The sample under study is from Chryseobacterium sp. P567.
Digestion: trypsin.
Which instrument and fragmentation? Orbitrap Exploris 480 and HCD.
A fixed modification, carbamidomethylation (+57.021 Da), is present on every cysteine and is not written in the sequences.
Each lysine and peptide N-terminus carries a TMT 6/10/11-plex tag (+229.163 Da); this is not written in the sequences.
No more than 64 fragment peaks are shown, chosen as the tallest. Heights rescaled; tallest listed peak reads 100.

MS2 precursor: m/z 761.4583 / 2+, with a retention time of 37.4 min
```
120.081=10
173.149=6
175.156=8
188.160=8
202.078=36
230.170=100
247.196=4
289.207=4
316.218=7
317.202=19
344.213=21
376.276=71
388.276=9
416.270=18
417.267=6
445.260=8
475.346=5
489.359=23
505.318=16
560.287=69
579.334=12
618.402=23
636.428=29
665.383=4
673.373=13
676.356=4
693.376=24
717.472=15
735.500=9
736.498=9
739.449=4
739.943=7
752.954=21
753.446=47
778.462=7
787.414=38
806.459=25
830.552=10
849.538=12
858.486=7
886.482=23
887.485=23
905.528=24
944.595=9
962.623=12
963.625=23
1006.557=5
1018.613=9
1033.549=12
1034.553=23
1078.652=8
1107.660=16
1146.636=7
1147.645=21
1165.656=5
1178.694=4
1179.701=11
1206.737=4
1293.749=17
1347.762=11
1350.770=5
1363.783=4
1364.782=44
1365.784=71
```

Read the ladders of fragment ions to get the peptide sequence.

Converting the precursor at m/z 761.4583 (2+) to neutral mass gives 1520.902 Da.

y ladder as read from the C-terminus, with water plus a proton (19.018) as the base:
y1 376.276: +357.258 = K(+229.16)
y2 489.359: +113.083 = L/I
y3 636.428: +147.069 = F
y4 735.500: +99.072 = V
y5 849.538: +114.038 = N
y6 962.623: +113.085 = L/I
y8 1178.694: +216.071 = maybe D + T, or E + S; order not shown
Between the last y ion and the whole peptide (MH+): 343.22 = N with the terminal +229.16

Start at 1.007 (a proton) and follow the b series from the N-terminus:
b1 344.213: +343.206 = N with the terminal +229.16
b2 445.260: +101.047 = T
b3 560.287: +115.027 = D
b4 673.373: +113.086 = L/I
b5 787.414: +114.041 = N
b6 886.482: +99.068 = V
b7 1033.549: +147.067 = F
b8 1146.636: +113.087 = L/I
From the end of the b ladder to the whole peptide (MH+, less water): 357.26 = K(+229.16)

The match is NTDLNVFLK (calculated mass 1520.897 Da). Caveat: nothing in these steps tells L from I.

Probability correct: 99%
Ions assigned:
- immonium F, 120.081
- cleaved tag, 230.170
- a1, 316.218
- b1, 344.213
- y1, 376.276
- a2, 417.267
- b2, 445.260
- y2, 489.359
- b3, 560.287
- y3, 636.428
- b4, 673.373
- y4, 735.500
- b5, 787.414
- y5, 849.538
- a6, 858.486
- b6, 886.482
- b6 M+1, 887.485
- y6, 962.623
- b7, 1033.549
- b8, 1146.636
- y8, 1178.694